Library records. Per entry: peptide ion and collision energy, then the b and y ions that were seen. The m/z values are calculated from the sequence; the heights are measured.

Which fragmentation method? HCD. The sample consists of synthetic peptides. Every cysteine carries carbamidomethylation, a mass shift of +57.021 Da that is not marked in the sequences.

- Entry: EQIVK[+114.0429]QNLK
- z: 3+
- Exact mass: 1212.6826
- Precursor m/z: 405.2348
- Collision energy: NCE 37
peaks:
[147.113:1.000] y1
[258.108:0.540] b2
[260.197:0.410] y2
[371.193:0.220] b3
[374.240:0.680] y3
[422.256:0.060] y6(2+)
[470.261:0.080] b4
[502.298:0.760] y4
[744.436:0.420] y5
[843.505:0.160] y6
END

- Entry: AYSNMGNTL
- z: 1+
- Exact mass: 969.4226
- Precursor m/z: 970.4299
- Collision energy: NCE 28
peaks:
[233.150:0.070] y2
[235.108:0.350] b2
[322.140:0.160] b3
[347.193:0.080] y3
[436.183:0.430] b4
[535.254:0.450] y5
[567.223:1.000] b5
[624.245:0.320] b6
[649.297:0.130] y6
[736.329:0.130] y7
[738.288:0.310] b7
[839.335:0.440] b8
END

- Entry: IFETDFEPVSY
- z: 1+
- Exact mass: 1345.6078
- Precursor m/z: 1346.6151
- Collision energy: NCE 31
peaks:
[182.081:0.090] y1
[261.160:0.870] b2
[269.113:0.500] y2
[368.182:0.090] y3
[390.202:0.390] b3
[465.234:1.000] y4
[491.250:0.110] b4
[594.277:0.070] y5
[606.277:0.450] b5
[753.345:0.230] b6
[882.388:0.140] b7
END